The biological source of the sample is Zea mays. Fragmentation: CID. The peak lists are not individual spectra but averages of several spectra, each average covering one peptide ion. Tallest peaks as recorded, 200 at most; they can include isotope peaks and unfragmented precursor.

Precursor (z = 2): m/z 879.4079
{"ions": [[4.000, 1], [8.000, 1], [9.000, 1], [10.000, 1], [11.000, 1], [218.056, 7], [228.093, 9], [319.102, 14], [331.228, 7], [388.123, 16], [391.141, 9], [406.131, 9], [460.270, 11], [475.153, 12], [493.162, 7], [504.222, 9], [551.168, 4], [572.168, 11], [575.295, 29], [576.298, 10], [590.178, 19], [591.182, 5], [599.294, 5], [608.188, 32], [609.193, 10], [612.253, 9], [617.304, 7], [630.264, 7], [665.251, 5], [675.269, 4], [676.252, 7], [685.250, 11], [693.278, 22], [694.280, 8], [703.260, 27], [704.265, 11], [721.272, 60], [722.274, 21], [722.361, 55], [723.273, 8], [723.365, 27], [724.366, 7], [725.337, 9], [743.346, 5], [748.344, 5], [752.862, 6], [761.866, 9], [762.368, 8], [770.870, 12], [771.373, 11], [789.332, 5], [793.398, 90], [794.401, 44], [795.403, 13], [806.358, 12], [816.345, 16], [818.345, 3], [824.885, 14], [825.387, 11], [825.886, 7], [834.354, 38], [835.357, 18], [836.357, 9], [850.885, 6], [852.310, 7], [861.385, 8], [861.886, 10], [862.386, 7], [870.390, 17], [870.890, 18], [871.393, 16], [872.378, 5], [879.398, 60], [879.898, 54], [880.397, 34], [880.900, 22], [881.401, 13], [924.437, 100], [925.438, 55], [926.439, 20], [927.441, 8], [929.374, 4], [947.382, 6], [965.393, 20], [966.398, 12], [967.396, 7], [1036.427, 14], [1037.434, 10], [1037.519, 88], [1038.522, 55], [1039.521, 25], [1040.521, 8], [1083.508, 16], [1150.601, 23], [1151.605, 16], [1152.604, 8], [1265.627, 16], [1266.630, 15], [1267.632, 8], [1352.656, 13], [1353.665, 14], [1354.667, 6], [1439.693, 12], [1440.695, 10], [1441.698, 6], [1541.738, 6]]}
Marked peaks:
| m/z | ion |
|---|---|
| 218.056 | b2 |
| 319.102 | b3 |
| 331.228 | y3 |
| 388.123 | b4-H2O |
| 391.141 | int(TSSD) |
| 406.131 | b4 |
| 460.270 | y4 |
| 475.153 | b5-H2O |
| 493.162 | b5 |
| 575.295 | y5 |
| 576.298 | y5 isotope |
| 590.178 | b6-H2O |
| 591.182 | b6-H2O isotope |
| 608.188 | b6 |
| 609.193 | b6 isotope |
| 693.278 | a7 |
| 694.280 | a7 isotope |
| 703.260 | b7-H2O |
| 704.265 | b7-H2O isotope |
| 721.272 | b7 |
| 722.274 | b7 isotope |
| 722.361 | y6 |
| 723.273 | b7 2nd isotope |
| 723.365 | y6 isotope |
| 724.366 | y6 2nd isotope |
| 761.866 | y14-H2O++ |
| 762.368 | y14-H2O++ isotope |
| 770.870 | y14++ |
| 771.373 | y14++ isotope |
| 793.398 | y7 |
| 794.401 | y7 isotope |
| 795.403 | y7 2nd isotope |
| 806.358 | a8 |
| 816.345 | b8-H2O |
| 834.354 | b8 |
| 835.357 | b8 isotope |
| 836.357 | b8 2nd isotope |
| 850.885 | y15++ |
| 870.390 | precursor-H2O++ |
| 870.890 | precursor-H2O++ isotope |
| 871.393 | precursor-H2O++ 2nd isotope |
| 879.398 | precursor++ |
| 879.898 | precursor++ isotope |
| 880.397 | precursor++ 2nd isotope |
| 880.900 | precursor++ 3rd isotope |
| 924.437 | y8 |
| 925.438 | y8 isotope |
| 926.439 | y8 2nd isotope |
| 927.441 | y8 3rd isotope |
| 947.382 | b9-H2O |
| 965.393 | b9 |
| 966.398 | b9 isotope |
| 967.396 | b9 2nd isotope |
| 1036.427 | b10 |
| 1037.434 | b10 isotope |
| 1037.519 | y9 |
| 1038.522 | y9 isotope |
| 1039.521 | y9 2nd isotope |
| 1040.521 | y9 3rd isotope |
| 1150.601 | y10 |
| 1151.605 | y10 isotope |
| 1152.604 | y10 2nd isotope |
| 1265.627 | y11 |
| 1266.630 | y11 isotope |
| 1267.632 | y11 2nd isotope |
| 1352.656 | y12 |
| 1353.665 | y12 isotope |
| 1354.667 | y12 2nd isotope |
| 1439.693 | y13 |
| 1440.695 | y13 isotope |
| 1441.698 | y13 2nd isotope |
Putative IDs:
- GC(cam)TSSDILMAFDEAIK: almost certain, 99%
Modifications: carbamidomethylation on C2
Molecular formula: C74H120N18O27S2
Theoretical neutral mass: 1756.8012 Da
Matched intensity: 87%
Cleavages seen: 13 of 15